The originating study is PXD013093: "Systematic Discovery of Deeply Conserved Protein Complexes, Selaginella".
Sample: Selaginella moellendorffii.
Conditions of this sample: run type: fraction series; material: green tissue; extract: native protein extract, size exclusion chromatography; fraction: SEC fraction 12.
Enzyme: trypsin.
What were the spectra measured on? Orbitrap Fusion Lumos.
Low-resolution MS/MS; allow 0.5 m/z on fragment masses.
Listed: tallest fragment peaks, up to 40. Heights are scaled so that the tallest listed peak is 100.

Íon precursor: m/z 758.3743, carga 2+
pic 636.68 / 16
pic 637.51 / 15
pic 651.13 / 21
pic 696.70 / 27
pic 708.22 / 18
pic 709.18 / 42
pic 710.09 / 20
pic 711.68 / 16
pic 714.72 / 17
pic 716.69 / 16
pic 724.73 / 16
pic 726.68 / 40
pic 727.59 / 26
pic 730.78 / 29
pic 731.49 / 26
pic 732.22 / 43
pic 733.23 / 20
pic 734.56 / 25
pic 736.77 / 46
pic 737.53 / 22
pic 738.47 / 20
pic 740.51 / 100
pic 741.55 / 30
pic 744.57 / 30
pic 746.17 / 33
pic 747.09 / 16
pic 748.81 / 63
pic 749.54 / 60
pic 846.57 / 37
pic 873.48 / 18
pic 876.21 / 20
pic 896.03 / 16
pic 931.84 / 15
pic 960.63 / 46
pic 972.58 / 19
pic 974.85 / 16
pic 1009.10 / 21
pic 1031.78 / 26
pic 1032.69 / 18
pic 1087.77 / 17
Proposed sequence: DQQLASEGQVLDGR
Posterior probability: 0.90
PTMs: none
Precursor error: +1.0 ppm
Explained intensity: 18%
Backbone bonds with an ion: 4 of 13
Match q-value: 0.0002
Source protein: Structural maintenance of chromosomes protein (SELMODRAFT_428807, D8T423)
Location: 433-446
Measured neutral mass: 1514.734 Da
Ion assignments: 744.57 (y7), 873.48 (y8), 960.63 (y9), 1031.78 (y10), 749.54 (parent-H2O^2), 1032.69 (y10 iso1)